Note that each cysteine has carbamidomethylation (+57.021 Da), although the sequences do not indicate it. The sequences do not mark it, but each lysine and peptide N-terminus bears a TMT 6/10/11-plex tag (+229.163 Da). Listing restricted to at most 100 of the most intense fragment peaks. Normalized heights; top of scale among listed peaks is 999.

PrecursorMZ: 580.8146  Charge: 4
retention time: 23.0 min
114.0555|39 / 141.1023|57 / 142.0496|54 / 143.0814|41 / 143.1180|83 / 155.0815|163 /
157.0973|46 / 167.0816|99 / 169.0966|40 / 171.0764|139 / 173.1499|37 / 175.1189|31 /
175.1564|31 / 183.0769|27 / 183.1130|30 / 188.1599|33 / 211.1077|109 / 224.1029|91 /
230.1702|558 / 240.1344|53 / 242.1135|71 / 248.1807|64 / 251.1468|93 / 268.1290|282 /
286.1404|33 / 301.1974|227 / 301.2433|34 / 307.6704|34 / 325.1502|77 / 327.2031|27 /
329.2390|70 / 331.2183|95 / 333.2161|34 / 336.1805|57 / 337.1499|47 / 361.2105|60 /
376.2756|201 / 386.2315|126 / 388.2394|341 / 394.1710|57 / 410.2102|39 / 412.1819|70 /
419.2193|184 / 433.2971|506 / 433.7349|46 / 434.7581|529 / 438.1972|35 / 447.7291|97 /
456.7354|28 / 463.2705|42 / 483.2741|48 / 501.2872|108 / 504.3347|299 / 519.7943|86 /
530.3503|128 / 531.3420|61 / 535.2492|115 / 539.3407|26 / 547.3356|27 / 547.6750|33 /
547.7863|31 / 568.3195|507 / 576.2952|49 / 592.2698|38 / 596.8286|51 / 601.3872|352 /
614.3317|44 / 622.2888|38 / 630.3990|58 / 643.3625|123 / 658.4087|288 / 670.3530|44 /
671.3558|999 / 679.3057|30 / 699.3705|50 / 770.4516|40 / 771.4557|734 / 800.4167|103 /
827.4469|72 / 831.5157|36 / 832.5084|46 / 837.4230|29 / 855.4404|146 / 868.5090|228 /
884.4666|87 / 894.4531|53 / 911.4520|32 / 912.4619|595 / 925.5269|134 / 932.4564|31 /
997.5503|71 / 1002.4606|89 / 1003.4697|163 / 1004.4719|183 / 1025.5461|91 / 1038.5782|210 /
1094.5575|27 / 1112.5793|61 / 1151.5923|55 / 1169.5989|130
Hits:
1. TGP[Oxidation]P[Oxidation]GPSGISGP[Oxidation]P[Oxidation]GPP[Oxidation]GPAGK	uncertain
Peaks accounted for: b5 = 671.36, y6 = 771.46, b8 = 912.46, cleaved tag = 230.17, y7++ = 434.76, y2 = 433.30, y4 = 601.39, b2 = 388.24, y3 = 504.33, y5 = 658.41, internal P[Oxidation]GP = 268.13, y7 = 868.51, y4++ = 301.20, y9 = 1038.58, y1 = 376.28, internal GP = 155.08, b7 = 855.44, internal GP[Oxidation] = 171.08, y8 = 925.53, b11 = 1169.60, y6++ = 386.23, a5 = 643.36, internal P[Oxidation]GPP[Oxidation]GP = 535.25, internal PP[Oxidation] = 211.11, b3 = 501.29, b1 = 331.22, b9 = 1025.55, internal GPS-H2O = 224.10, a8 = 884.47, y9++ = 519.79, internal GPP[Oxidation]G = 325.15, a7 = 827.45, a9 = 997.55, internal GPS = 242.11, internal P[Oxidation]GPSG = 412.18, b10 = 1112.58, internal PA-CO = 141.10, b11-H2O = 1151.59, b8-H2O = 894.45, b3-H2O = 483.27, b4 = 614.33, y8++ = 463.27, internal GP[Oxidation]-CO = 143.08, internal PA = 169.10, internal P[Oxidation]GPP[Oxidation]G = 438.20, internal PP[Oxidation]-CO = 183.11, b7-H2O = 837.42

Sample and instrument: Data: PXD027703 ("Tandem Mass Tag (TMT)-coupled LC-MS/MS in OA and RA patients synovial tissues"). Taxonomy: Homo sapiens. Sample conditions: run type: fraction series; material: synovial tissue; mixed groups: rheumatoid arthritis pools and osteoarthritis pools; extract: high pH reversed-phase peptide fraction. Enzymatic digestion was performed using trypsin. Recorded with HCD fragmentation (instrument: Q Exactive).